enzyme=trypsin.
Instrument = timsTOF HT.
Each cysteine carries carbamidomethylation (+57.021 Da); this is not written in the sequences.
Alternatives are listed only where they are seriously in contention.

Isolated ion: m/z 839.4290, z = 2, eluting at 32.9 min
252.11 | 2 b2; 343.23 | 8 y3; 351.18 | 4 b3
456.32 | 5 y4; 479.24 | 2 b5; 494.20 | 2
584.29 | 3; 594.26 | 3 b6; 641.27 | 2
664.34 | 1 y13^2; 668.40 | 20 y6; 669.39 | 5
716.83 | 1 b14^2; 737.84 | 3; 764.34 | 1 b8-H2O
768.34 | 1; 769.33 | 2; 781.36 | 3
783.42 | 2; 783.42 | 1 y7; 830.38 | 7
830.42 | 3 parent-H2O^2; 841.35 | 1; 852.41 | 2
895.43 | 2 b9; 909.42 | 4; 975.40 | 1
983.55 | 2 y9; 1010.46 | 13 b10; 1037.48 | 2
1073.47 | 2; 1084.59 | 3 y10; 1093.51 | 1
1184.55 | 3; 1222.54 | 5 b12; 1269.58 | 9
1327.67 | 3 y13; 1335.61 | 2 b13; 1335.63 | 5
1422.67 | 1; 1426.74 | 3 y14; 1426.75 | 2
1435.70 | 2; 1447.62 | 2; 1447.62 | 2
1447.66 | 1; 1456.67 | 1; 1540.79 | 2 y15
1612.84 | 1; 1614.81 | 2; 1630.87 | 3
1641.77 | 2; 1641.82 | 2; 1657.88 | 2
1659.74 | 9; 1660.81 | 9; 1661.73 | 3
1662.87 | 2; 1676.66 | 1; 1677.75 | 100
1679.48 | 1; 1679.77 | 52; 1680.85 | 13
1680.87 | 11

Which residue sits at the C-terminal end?
Lysine, K.

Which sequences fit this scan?
1. HNVGADTSLDPDIPVK 0.99